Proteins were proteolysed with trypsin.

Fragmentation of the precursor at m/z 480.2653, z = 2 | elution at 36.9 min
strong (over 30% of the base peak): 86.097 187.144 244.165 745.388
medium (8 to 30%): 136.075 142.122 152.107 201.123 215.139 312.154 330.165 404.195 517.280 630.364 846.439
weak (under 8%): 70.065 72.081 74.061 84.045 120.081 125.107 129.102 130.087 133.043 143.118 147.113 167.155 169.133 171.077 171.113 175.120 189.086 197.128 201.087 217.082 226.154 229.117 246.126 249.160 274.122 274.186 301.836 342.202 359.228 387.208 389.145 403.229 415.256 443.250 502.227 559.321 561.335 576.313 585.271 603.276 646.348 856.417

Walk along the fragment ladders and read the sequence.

The 2+ precursor ion, m/z 480.2653, has neutral mass 958.516 Da.

y ladder as read from the C-terminus, with water plus a proton (19.018) as the base:
y1 147.113: +128.095 = K
y2 244.165: +97.052 = P
y3 404.195: +160.030 = C(+57.02)
y4 517.280: +113.085 = L/I
y5 630.364: +113.084 = L/I
y6 745.388: +115.024 = D
y7 846.439: +101.051 = T
Interval from the last y ion to the full peptide (MH+): 113.08 = L/I

b series | from N-terminus | start H+ (1.007):
b2 215.139: +214.132 = a gap (could be L/I + T, in either order)
b3 330.165: +115.026 = D
b4 443.250: +113.085 = L/I

The spectrum matches LTDILC(cam)PK, whose calculated mass is 958.516 Da. Note that the steps do not separate L from I.

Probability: 99%
Peak assignments: 86.097 imm. L/I, 745.388 y6, 187.144 a2, 244.165 y2, 404.195 y3, 215.139 b2, 517.280 y4, 630.364 y5, 846.439 y7, 330.165 b3, 312.154 b3-H2O, 201.123 DI-CO internal, 342.202 DIL internal, 229.117 DI internal, 197.128 b2-H2O, 129.102 y1-H2O, 226.154 y2-H2O, 147.113 y1, 217.082 TD internal, 133.043 imm. C(cam), 274.122 LC(cam) internal, 74.061 imm. T, 415.256 a4, 443.250 b4, 70.065 imm. P, 189.086 TD-CO internal, 130.087 y1-NH3, 387.208 ILC(cam) internal, 246.126 LC(cam)-CO internal